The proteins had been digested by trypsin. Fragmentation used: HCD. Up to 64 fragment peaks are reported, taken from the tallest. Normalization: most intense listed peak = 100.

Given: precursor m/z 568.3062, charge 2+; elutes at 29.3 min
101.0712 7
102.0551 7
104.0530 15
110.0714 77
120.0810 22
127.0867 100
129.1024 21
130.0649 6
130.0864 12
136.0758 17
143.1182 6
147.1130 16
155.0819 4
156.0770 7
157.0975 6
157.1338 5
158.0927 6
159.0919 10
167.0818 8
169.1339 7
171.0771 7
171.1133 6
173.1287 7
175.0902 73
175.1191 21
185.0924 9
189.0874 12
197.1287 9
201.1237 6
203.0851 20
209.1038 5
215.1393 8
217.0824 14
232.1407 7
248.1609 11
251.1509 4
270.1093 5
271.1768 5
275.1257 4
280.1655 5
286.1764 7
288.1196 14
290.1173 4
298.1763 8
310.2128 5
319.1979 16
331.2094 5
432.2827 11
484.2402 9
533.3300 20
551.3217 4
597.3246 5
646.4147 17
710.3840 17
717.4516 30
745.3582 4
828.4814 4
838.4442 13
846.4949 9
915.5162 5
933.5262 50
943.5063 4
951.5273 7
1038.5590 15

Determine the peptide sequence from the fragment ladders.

Precursor (2+) at m/z 568.3062: neutral mass 1134.598 Da.

y ladder, starting at 19.018 for water plus a proton, read from the C-terminus:
y1 147.1130: +128.0952 = K
y2 248.1609: +101.0479 = T
y3 319.1979: +71.0370 = A
y4 432.2827: +113.0848 = L/I
y5 533.3300: +101.0473 = T
y6 646.4147: +113.0847 = L/I
y7 717.4516: +71.0369 = A
y8 846.4949: +129.0433 = E
y9 933.5262: +87.0313 = S
Between the last y ion and the whole peptide (MH+): 202.08 = a mass that would fit A + M, or C + V, or D + S, or T + T

The b series goes from the N-terminus, and its starting value is a proton (1.007):
b2 203.0851: +202.0778 = a mass that would fit A + M, or C + V, or D + S, or T + T
b3 290.1173: +87.0322 = S

That gives {202.0778}SEALTLATK; these steps do not settle the rest. Any L could be I.

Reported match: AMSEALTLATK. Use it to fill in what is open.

202.0778 = AM (calculated 202.078)
Whole peptide: calculated 1134.595 Da, measured 1134.598.

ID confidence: 99%
Matched peaks:
- 147.1130: y1
- 248.1609: y2
- 319.1979: y3
- 432.2827: y4
- 533.3300: y5
- 646.4147: y6
- 717.4516: y7
- 846.4949: y8
- 933.5262: y9
- 203.0851: b2
- 290.1173: b3
- 129.1024: y1-H2O
- 130.0864: y1-NH3
- 828.4814: y8-H2O
- 915.5162: y9-H2O
- 175.0902: a2
- 270.1093: SEA-H2O internal
- 286.1764: ALT internal
- 288.1196: SEA internal
- 102.0551: immonium E
- 104.0530: immonium M